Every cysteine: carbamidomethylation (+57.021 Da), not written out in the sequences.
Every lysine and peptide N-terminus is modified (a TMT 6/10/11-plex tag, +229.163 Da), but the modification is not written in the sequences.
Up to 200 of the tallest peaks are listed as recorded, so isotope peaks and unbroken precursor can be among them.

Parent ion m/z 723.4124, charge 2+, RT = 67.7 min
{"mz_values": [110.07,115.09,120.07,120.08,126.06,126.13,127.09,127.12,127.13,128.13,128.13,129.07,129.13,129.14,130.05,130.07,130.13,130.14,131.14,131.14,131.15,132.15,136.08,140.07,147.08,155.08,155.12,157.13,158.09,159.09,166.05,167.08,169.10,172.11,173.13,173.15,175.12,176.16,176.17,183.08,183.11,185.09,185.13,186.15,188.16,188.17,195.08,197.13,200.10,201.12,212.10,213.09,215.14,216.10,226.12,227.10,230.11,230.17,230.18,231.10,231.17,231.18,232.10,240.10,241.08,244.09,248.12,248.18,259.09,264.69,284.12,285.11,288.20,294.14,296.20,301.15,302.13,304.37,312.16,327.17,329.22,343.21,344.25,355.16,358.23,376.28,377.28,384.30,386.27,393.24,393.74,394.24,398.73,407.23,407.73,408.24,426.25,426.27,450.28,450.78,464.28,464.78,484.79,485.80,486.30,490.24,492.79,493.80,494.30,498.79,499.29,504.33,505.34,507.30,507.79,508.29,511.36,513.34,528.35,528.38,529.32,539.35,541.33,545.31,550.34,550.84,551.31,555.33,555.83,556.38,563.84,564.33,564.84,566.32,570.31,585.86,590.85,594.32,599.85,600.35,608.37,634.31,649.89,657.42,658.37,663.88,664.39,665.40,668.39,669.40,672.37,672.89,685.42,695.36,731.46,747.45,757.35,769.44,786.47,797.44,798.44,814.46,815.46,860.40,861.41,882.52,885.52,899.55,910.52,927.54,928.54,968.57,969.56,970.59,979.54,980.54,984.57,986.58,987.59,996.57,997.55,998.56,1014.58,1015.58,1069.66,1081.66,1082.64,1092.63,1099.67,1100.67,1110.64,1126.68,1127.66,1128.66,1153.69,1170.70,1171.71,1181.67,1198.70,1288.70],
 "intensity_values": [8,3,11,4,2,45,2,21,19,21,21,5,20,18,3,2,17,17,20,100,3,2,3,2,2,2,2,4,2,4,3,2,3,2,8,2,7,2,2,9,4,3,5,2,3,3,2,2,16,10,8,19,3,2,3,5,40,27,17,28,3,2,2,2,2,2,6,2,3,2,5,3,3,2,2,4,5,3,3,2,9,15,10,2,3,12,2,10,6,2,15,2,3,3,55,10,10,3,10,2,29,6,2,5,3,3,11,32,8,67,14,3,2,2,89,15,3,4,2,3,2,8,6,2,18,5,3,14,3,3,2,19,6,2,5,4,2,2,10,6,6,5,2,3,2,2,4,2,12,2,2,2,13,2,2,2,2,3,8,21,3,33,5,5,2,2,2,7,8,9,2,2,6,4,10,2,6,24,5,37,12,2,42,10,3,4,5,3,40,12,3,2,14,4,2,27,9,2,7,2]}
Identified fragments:
  120.07 y1
  248.12 y2
  386.27 b1
  556.38 b3
  685.42 b4
  814.46 b5
  407.73 b5++
  927.54 b6
  464.28 b6++
  1014.58 b7
  507.79 b7++
  1127.66 b8
  564.33 b8++
  1198.70 b9
  599.85 b9++
  663.88 b10++
  230.11 y2-H2O
  231.10 y2-NH3
  301.15 y3-H2O
  302.13 y3-NH3
  426.27 b2-NH3
  539.35 b3-NH3
  668.39 b4-NH3
  797.44 b5-NH3
  398.73 b5-H2O++
  910.52 b6-NH3
  996.57 b7-H2O
  997.55 b7-NH3
  498.79 b7-H2O++
  1110.64 b8-NH3
  555.33 b8-H2O++
  1181.67 b9-NH3
  590.85 b9-H2O++
  528.38 a3
  657.42 a4
  786.47 a5
  899.55 a6
  986.58 a7
  1099.67 a8
  1170.70 a9
  157.13 LA-CO internal
  172.11 AQ-CO internal
  173.13 LS-CO internal
  183.11 LS-H2O internal
  185.13 LA internal
  200.10 AQ internal
  201.12 LS internal
  241.08 EE-H2O internal
  259.09 EE internal
  230.17 whole tag
  126.13 reporter ion
  127.12 reporter ion
  127.13 reporter ion
  128.13 reporter ion
  128.13 reporter ion
  129.13 reporter ion
  129.14 reporter ion
  130.13 reporter ion
  130.14 reporter ion
  131.14 reporter ion
  131.14 reporter ion
  131.15 reporter ion
  132.15 reporter ion isotope
  231.17 whole tag isotope
  232.10 y2-NH3 isotope
  408.24 b5++ isotope
  464.78 b6++ isotope
  499.29 b7-H2O++ isotope
  508.29 b7++ isotope
  555.83 b8-H2O++ isotope
  564.84 b8++ isotope
  600.35 b9++ isotope
  669.40 b4-NH3 isotope
  798.44 b5-NH3 isotope
  815.46 b5 isotope
  928.54 b6 isotope
  987.59 a7 isotope
  998.56 b7-NH3 isotope
  1015.58 b7 isotope
  1100.67 a8 isotope
  1128.66 b8 isotope
  1171.71 a9 isotope
Peptide: RGLEELSLAQT - 0.99
Elemental formula: C59[13C]4H109N16[15N]O21 | Monoisotopic mass: 1444.8088 Da | Error: +1.0 ppm | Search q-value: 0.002 | Precursor neutral mass: 1444.810 Da

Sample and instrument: Species sampled: Homo sapiens. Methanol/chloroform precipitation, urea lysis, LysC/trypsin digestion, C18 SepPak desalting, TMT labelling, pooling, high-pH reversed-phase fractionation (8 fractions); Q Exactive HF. The digest was prepared with trypsin. MS/MS on Q Exactive HF, fragmentation by HCD.